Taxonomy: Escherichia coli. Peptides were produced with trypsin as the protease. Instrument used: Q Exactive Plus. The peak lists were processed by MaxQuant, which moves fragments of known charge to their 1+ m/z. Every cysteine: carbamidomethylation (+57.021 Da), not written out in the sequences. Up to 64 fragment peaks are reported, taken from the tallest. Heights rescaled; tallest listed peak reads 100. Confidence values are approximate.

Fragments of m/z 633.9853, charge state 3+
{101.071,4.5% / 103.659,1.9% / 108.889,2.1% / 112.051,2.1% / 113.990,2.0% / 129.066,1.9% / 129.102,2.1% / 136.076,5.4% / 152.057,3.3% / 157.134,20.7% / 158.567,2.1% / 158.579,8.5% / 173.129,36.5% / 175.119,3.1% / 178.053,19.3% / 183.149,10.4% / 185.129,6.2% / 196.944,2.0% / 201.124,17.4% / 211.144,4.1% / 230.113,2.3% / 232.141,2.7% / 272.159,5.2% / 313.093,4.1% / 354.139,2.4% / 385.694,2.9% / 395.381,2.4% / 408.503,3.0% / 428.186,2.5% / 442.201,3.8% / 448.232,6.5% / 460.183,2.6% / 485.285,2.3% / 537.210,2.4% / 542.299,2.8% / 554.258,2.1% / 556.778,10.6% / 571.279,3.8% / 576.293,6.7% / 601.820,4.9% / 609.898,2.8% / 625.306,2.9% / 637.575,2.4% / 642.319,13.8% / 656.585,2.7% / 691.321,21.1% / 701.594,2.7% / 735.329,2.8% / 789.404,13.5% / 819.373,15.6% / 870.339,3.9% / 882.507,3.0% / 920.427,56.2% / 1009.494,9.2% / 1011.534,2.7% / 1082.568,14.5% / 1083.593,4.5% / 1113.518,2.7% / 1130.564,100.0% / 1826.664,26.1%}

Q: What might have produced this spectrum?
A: {"TVAANNAQPLTQDQCLR": 0.99}

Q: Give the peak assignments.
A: 101.071: imm Q; 173.129: a2+; 175.119: y1+; 183.149: int. PL-CO; 201.124: b2+; 211.144: int. PL; 230.113: int. TQ; 272.159: b3+; 428.186: int. NNAQ; 448.232: y3+; 554.258: b6-NH3+; 556.778: y9-H2O++; 571.279: b6+; 576.293: y4+; 642.319: b7+; 691.321: y5+; 819.373: y6+; 920.427: y7+; 1130.564: y9+